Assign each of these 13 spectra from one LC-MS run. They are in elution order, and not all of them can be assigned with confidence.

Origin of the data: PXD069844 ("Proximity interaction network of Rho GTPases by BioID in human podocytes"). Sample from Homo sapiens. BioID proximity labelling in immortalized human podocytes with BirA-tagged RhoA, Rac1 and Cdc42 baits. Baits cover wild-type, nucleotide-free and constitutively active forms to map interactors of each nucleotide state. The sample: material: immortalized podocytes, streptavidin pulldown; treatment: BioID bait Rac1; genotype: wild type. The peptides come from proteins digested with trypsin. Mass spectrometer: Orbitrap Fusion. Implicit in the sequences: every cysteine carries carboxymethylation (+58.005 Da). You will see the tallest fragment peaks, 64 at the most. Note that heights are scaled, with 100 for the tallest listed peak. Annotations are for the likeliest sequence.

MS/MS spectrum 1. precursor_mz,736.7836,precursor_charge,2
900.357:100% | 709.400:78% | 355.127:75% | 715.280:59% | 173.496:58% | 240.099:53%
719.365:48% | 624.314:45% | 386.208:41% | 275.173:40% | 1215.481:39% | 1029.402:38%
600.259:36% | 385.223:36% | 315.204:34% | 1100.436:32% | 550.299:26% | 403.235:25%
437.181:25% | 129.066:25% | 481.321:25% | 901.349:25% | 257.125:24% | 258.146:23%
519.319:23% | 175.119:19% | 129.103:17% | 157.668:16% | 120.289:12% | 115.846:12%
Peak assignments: 175.12: y1 +R, 437.18: y3 +CT, 600.26: y4 +Y, 715.28: y5 +D, 900.36: y7 +GQ, 1029.40: y8 +E, 1100.44: y9 +A, 1215.48: y10 +D, 240.10: b2-H2O, 355.13: b3-H2O
Suggested sequence: EQDAEGQDYCTR
Match probability: 0.99
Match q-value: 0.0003

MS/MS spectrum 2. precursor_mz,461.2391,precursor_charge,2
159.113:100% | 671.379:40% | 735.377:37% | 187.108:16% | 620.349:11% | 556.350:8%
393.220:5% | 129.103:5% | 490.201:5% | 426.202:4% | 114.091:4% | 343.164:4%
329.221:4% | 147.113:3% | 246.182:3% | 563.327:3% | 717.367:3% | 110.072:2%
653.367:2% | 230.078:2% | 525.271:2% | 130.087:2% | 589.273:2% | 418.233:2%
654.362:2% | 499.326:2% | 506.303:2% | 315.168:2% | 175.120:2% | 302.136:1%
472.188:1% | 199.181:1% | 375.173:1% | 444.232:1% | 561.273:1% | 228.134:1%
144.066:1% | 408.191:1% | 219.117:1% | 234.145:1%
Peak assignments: 147.11: y1 +K, 246.18: y2 +V, 393.22: y3 +M(+15.99), 506.30: y4 +L, 563.33: y5 +G, 620.35: y6 +G, 735.38: y7 +D, 187.11: b2 +SV, 302.14: b3 +D, 129.10: y1-H2O, 130.09: y1-NH3, 329.22: y3-CH4SO, 499.33: y5-CH4SO, 556.35: y6-CH4SO, 671.38: y7-CH4SO, 717.37: y7-H2O, 159.11: a2, 228.13: GGL internal, 230.08: DGG internal, 343.16: DGGL internal, 375.17: GGLM(+15.99) internal
Suggested sequence: SVDGGLM(+15.99)VK
Match probability: 0.99
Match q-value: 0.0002; Protein's organism: Homo sapiens

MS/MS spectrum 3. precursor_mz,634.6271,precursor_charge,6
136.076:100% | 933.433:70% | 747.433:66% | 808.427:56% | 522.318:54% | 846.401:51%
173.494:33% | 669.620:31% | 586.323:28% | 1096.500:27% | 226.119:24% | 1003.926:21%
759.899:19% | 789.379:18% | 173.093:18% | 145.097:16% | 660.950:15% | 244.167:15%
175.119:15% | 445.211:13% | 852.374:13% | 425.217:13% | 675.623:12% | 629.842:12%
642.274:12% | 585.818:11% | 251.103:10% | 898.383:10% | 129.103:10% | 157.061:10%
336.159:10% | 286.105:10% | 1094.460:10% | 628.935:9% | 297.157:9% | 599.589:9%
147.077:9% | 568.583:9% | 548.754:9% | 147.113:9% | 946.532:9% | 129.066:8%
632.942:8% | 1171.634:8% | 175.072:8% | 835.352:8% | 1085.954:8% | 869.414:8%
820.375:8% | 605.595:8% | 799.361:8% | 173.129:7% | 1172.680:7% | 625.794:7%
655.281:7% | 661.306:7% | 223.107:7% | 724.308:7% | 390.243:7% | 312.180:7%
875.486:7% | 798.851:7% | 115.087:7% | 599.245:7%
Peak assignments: 175.12: y1 +R, 312.18: y2 +H, 522.32: y4 +PI, 747.43: y6 +PQ, 875.49: y7 +Q, 946.53: y8 +A, 1171.63: y10 +PQ, 586.32: y10++, 629.84: y11++ +S, 759.90: y13++ +PY, 808.43: y14++ +P, 175.07: b2 +SS, 898.38: b16++, 599.25: b16+++, 675.62: b18+++ +QT, 1094.46: b19++ +Y, 157.06: b2-H2O, 286.11: b3-H2O, 1003.93: b18-H2O++, 1085.95: b19-NH3++, 147.08: a2, 223.11: YS-CO internal, 226.12: PQ internal, 251.10: YS internal, 297.16: PQA internal, 425.22: PQAQ internal, 445.21: PPYS internal, 136.08: imm. Y
Suggested sequence: SSEPVREDSSGM(+15.99)HHENQTYPPYSPQAQPQPIHR
Match probability: 0.90
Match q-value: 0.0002; Protein's organism: Homo sapiens
Probable co-eluting peptide: TAYSGGAEDLER (2+), giving 173.09: b2, 336.16: b3, 789.38: y7, 846.40: y8, 933.43: y9, 1096.50: y10

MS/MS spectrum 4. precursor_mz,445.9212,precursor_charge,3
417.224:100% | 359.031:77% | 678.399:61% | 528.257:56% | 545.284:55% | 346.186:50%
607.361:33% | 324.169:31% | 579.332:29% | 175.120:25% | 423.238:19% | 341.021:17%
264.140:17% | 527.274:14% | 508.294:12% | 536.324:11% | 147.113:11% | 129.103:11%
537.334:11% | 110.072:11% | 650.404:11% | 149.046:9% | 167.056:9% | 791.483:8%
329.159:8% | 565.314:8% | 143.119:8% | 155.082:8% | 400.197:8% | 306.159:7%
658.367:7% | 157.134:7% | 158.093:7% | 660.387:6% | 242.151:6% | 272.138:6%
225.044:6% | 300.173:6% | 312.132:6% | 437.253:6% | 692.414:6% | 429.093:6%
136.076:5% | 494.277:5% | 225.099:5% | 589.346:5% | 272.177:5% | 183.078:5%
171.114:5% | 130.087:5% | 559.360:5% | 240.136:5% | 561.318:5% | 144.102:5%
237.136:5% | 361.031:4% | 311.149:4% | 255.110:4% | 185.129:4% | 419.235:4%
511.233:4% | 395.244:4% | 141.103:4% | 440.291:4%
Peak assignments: 175.12: y1 +R, 346.19: y3 +GN, 417.22: y4 +A, 545.28: y5 +Q, 658.37: y6 +L, 324.17: b3 +VSH, 423.24: b4 +V, 536.32: b5 +L, 607.36: b6 +A, 678.40: b7 +A, 791.48: b8 +L, 158.09: y1-NH3, 272.14: y2-NH3, 329.16: y3-NH3, 400.20: y4-NH3, 528.26: y5-NH3, 306.16: b3-H2O, 589.35: b6-H2O, 660.39: b7-H2O, 395.24: a4, 650.40: a7, 157.13: LA-CO internal, 185.13: LA internal, 225.10: SH internal, 237.14: HV internal, 242.15: LQ internal, 437.25: SHVL internal, 110.07: imm. H
Suggested sequence: VSHVLAALQAGNR
Match probability: 0.99
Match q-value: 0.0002; Protein's organism: Homo sapiens

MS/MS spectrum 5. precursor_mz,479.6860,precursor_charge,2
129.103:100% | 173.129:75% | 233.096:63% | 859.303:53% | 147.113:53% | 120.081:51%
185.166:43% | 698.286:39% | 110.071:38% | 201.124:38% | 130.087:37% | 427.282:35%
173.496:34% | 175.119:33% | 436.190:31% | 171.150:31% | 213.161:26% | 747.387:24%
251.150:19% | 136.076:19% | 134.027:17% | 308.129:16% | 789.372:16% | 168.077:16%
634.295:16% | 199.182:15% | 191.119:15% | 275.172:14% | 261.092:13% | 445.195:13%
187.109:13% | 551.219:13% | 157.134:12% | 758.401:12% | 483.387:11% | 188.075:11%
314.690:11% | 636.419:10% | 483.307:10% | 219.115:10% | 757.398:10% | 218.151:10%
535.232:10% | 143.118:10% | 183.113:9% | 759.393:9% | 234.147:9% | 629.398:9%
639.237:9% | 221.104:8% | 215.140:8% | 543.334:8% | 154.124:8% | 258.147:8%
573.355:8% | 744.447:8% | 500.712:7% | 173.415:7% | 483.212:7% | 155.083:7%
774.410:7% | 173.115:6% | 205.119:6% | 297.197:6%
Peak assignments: 147.11: y1 +K, 218.15: y2 +A, 275.17: y3 +G, 436.19: y4 +C, 551.22: y5 +D, 698.29: y6 +F, 859.30: y7 +C, 261.09: b2 +VC, 129.10: y1-H2O, 130.09: y1-NH3, 201.12: y2-NH3, 258.15: y3-NH3, 233.10: a2, 120.08: imm. F
Suggested sequence: VCFDCGAK
Match probability: 0.99
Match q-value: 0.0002; Protein's organism: Homo sapiens

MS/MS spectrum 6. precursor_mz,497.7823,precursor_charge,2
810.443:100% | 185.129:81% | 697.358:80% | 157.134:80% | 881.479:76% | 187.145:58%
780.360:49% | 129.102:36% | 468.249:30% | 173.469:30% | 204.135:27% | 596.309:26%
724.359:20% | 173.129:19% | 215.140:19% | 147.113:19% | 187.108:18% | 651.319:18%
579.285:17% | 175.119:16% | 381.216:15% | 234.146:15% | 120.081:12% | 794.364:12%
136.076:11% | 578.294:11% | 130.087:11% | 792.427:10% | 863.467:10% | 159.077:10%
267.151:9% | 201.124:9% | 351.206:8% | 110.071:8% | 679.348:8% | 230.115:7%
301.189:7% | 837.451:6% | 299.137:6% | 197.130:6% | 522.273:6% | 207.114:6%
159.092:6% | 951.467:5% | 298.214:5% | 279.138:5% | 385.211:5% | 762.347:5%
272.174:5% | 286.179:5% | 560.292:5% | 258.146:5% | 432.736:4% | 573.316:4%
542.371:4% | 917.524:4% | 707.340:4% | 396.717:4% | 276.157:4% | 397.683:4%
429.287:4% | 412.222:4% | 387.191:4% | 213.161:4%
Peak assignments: 147.11: y1 +K, 234.15: y2 +S, 381.22: y3 +F, 468.25: y4 +S, 596.31: y5 +Q, 697.36: y6 +T, 810.44: y7 +L, 881.48: y8 +A, 185.13: b2 +IA, 298.21: b3 +L, 129.10: y1-H2O, 130.09: y1-NH3, 578.29: y5-H2O, 579.29: y5-NH3, 679.35: y6-H2O, 792.43: y7-H2O, 396.72: y7-H2O++, 863.47: y8-H2O, 157.13: a2, 187.15: LT-CO internal, 197.13: LT-H2O internal, 215.14: LT internal, 230.12: TQ internal, 286.18: ALT internal, 120.08: imm. F
Suggested sequence: IALTQSFSK
Match probability: 0.99
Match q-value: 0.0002

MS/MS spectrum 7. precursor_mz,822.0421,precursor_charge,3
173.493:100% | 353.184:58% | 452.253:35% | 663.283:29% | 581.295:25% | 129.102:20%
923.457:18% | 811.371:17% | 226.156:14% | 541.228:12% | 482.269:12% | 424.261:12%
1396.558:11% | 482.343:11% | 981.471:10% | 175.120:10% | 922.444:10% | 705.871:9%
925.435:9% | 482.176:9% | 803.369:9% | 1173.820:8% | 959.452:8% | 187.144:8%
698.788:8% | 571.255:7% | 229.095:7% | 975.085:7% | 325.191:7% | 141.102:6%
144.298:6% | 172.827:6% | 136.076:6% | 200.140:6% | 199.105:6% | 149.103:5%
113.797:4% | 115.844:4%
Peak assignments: 663.28: y6, 1396.56: y13, 698.79: y13++, 811.37: y15++ +PK, 981.47: y18++ +LNI, 229.10: b3 +GGN, 129.10: y1-H2O, 922.44: b9-H2O, 136.08: imm. Y
Suggested sequence: GGNCLLNIPKPDEAYSAPSCGNK
Match probability: 0.60

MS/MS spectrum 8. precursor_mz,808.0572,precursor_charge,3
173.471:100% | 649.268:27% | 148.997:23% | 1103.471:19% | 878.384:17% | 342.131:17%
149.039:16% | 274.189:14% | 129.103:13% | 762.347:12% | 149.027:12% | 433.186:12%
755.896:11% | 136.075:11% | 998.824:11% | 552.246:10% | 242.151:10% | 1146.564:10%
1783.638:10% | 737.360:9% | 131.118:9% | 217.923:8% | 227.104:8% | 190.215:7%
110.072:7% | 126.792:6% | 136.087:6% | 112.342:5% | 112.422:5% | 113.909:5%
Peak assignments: 433.19: y3 +CPR, 649.27: y5 +TD, 762.35: y6 +I, 1103.47: y9 +PED, 552.25: y9++, 242.15: b2 +LQ, 342.13: DPE internal, 110.07: imm. H
Suggested sequence: LQELNAHIVVSDPEDITDCPR
Match probability: 0.90
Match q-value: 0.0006; Protein's organism: Homo sapiens

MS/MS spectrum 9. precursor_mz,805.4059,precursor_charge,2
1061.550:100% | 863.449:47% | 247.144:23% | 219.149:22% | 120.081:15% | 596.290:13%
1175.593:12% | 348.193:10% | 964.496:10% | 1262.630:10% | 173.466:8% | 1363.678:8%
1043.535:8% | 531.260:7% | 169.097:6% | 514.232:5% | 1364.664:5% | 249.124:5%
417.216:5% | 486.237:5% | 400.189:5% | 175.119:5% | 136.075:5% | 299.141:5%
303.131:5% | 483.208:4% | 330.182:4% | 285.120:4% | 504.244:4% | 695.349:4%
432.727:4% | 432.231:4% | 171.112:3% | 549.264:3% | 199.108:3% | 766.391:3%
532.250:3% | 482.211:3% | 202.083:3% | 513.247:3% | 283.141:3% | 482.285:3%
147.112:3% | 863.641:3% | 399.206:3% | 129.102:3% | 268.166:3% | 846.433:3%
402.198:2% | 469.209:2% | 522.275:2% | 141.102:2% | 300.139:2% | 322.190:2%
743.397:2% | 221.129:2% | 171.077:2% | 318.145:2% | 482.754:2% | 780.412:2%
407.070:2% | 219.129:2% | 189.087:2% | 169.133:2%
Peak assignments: 175.12: y1 +R, 322.19: y2 +F, 483.21: y3 +C, 596.29: y4 +L, 695.35: y5 +V, 766.39: y6 +A, 863.45: y7 +P, 432.23: y7++, 964.50: y8 +T, 482.75: y8++, 1061.55: y9 +P, 1175.59: y10 +N, 1262.63: y11 +S, 1363.68: y12 +T, 247.14: b2 +VF, 348.19: b3 +T, 549.26: b5 +SN, 846.43: y7-NH3, 1043.54: y9-H2O, 522.28: y9-H2O++, 330.18: b3-H2O, 417.22: b4-H2O, 531.26: b5-H2O, 532.25: b5-NH3, 219.15: a2, 141.10: PA-CO internal, 169.10: PA internal, 171.08: TS-H2O internal, 171.11: AV internal, 189.09: TS internal, 199.11: PT internal, 202.08: SN internal, 221.13: FT-CO internal, 249.12: FT internal, 268.17: PAV internal, 285.12: TSN-H2O internal, 303.13: TSN internal, 120.08: imm. F
Suggested sequence: VFTSNPTPAVLCFR
Match probability: 0.99
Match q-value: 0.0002; Protein's organism: Homo sapiens

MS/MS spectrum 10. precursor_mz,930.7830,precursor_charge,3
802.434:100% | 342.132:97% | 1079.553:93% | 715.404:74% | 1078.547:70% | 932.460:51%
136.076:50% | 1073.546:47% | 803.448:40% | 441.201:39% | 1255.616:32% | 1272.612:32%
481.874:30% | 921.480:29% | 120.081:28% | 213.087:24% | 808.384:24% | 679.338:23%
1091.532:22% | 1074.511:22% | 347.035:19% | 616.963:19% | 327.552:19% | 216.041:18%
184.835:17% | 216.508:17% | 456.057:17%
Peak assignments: 715.40: y7, 802.43: y8 +S, 1078.55: y10 +FE, 679.34: b6, 808.38: b7 +E, 921.48: b8 +L, 1272.61: b11 +STY, 1091.53: b10-H2O, 213.09: PD internal, 342.13: PDE internal, 441.20: PDEV internal, 120.08: imm. F, 136.08: imm. Y, 1079.55: y10 13C
Suggested sequence: EGILHEELSTYPDEVFESPSEAALK
Match probability: 0.90
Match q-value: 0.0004; Protein's organism: Homo sapiens

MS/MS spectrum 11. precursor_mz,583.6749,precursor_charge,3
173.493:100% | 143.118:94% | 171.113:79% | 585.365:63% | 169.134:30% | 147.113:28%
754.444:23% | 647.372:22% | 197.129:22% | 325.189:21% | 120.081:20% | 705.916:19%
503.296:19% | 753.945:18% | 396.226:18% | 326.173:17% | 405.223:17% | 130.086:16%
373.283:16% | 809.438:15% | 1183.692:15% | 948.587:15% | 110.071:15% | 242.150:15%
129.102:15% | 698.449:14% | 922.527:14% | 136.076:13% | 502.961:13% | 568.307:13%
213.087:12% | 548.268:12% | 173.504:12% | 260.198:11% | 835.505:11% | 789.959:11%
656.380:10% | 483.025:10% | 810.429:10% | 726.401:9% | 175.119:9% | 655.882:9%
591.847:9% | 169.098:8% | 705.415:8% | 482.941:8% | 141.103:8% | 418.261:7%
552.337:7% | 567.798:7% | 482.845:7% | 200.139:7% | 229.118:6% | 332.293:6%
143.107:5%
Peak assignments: nothing assigned
Suggested sequence: unassigned
Several fragments fit a peptide of similar m/z: GLAPVQAYLHIPDIIK (3+), giving 147.11: y1, 171.11: b2, 242.15: b3, 260.20: y2, 373.28: y3, 585.37: y5, 698.45: y6, 835.51: y7, 948.59: y8

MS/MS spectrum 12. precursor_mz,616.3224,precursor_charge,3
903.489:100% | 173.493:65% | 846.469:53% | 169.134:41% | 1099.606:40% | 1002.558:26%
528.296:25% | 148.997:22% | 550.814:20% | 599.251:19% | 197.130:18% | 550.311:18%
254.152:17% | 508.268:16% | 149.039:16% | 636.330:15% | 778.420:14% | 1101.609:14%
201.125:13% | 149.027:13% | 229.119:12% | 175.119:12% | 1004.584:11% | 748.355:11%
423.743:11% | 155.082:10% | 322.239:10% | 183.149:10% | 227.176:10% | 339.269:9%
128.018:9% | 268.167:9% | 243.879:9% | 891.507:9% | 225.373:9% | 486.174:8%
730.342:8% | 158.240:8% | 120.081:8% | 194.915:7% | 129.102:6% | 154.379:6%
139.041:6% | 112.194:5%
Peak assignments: 175.12: y1 +R, 508.27: y3 +WF, 636.33: y4 +Q, 846.47: y6 +PI, 423.74: y6++, 903.49: y7 +G, 1002.56: y8 +V, 1099.61: y9 +P, 550.31: y9++, 748.36: b7, 730.34: b7-H2O, 155.08: GP internal, 169.13: PV-CO internal, 197.13: PV internal, 201.13: SL internal, 227.18: LI internal, 254.15: PVG internal, 268.17: GPI internal, 120.08: imm. F, 550.81: y9++ 13C
Suggested sequence: CTATSLIPVGPIQWFR
Match probability: 0.90
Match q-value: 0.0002; Protein's organism: Homo sapiens

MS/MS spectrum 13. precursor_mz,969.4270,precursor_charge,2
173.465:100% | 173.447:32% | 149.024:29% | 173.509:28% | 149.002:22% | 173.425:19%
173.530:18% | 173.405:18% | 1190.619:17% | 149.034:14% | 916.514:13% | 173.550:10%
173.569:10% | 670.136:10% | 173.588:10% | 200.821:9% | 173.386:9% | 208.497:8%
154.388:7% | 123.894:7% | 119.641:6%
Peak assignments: 916.51: y8, 1190.62: y10 +CI
Suggested sequence: DCGEDGLCISDLVLDVR
Match probability: 0.60